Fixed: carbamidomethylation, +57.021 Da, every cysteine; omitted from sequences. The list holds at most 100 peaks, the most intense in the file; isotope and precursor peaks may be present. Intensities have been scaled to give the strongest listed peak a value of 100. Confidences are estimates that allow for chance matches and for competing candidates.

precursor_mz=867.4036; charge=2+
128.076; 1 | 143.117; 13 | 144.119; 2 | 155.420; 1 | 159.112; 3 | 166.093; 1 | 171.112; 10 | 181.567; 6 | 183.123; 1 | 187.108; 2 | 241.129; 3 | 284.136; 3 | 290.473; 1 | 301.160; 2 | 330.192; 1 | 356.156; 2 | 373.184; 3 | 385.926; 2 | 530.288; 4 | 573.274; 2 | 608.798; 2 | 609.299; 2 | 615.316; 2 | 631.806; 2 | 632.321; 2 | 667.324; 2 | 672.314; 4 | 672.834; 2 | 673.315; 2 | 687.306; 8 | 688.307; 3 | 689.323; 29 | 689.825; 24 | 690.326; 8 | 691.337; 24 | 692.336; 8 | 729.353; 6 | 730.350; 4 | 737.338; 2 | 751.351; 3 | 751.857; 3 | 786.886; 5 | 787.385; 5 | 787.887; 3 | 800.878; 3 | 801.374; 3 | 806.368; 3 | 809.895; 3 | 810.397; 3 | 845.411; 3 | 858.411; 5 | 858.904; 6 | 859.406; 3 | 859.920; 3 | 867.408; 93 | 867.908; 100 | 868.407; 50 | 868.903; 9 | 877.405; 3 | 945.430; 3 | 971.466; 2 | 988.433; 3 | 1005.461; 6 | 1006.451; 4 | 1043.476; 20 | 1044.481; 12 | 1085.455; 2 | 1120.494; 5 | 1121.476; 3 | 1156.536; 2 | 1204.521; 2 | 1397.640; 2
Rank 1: AVADTRDQADGSRASVD (confidence 99%)
PTMs: none
Molecular formula: C67H112N24O30
Calculated monoisotopic mass: 1732.7976 Da
Precursor mass error: -2.9 ppm
Matched intensity: 82%
Cleavages seen: 10 of 16
Protein match: Polymeric immunoglobulin receptor (PIGR, P01833)
Position in protein: 610-626
Organism: Homo sapiens
Annotated peaks:
691.337  y7
806.368  y8
877.405  y9
1005.461  y10
1120.494  y11
689.323  y13 2+
171.112  b2
729.353  b7
1043.476  b10
672.314  b13 2+
751.351  b15 2+
800.878  b16 2+
988.433  y10-NH3
1397.640  b14-NH3
143.117  a2
858.411  prec-H2O 2+
858.904  prec-NH3 2+
867.408  prec 2+
159.112  internal-SV-CO
187.108  internal-SV
301.160  internal-GSR
373.184  internal-DTR
144.119  a2 iso1
689.825  y13 2+ iso1
690.326  y13 2+ iso2
692.336  y7 iso1
730.350  b7 iso1
751.857  b15 2+ iso1
801.374  b16 2+ iso1
859.406  prec-NH3 2+ iso1
867.908  prec 2+ iso1
868.407  prec 2+ iso2
868.903  prec 2+ iso3
1044.481  b10 iso1

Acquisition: Taxon: Homo sapiens. Experimental condition: material: tear fluid; extract: endogenous peptides (10 kDa filtrate). The peptides were measured without protease digestion. The peptide ions were fragmented by HCD; the mass spectrometer was Orbitrap Eclipse.